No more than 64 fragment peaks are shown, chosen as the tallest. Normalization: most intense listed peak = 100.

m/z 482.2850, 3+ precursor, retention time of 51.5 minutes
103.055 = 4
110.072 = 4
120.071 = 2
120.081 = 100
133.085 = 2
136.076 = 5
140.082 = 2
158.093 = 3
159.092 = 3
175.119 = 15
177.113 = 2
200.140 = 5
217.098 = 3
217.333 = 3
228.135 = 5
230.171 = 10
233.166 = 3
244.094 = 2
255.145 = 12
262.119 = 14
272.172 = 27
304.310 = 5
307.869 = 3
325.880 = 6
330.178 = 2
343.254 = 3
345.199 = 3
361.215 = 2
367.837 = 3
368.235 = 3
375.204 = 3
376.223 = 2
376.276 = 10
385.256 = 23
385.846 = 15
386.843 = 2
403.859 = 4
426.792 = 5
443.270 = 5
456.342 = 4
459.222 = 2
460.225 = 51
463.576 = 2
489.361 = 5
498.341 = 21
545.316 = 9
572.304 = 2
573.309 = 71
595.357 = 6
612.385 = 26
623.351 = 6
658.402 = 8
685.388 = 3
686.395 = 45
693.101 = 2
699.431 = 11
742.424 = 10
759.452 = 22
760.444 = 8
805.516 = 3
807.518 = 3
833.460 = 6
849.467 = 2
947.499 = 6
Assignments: 175.119 -> y1 | 272.172 -> y2 | 385.256 -> y3 | 498.341 -> y4 | 612.385 -> y5 | 759.452 -> y6 | 345.199 -> b1 | 460.225 -> b2 | 573.309 -> b3 | 686.395 -> b4 | 833.460 -> b5 | 947.499 -> b6 | 158.093 -> y1-17 | 255.145 -> y2-17 | 595.357 -> y5-17 | 742.424 -> y6-17 | 545.316 -> a3 | 658.402 -> a4 | 200.140 -> NI-28 internal | 228.135 -> NI internal | 262.119 -> FN internal | 375.204 -> IFN internal | 120.081 -> immonium F | 230.171 -> cleaved tag
Assignment: (tmt)-DDLIFNIIPR
Posterior probability: 99%
Could also be: none
Modifications: a TMT 6/10/11-plex tag on the N-terminus
Theoretical neutral mass: 1443.8289 Da
Error: +3.0 ppm
Intensity explained: 76%
Backbone bonds with an ion: 9 of 9
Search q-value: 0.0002
Residues whose order the peaks leave open: none

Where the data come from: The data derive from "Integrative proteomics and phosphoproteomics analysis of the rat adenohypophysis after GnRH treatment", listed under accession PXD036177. Sample from Rattus norvegicus. Recorded for this sample: material: adenohypophysis; multiplexed conditions: negative control and GnRH (gonadorelin) treated. Digestion of the proteins employed trypsin. Instrument and fragmentation method: Q Exactive HF, HCD.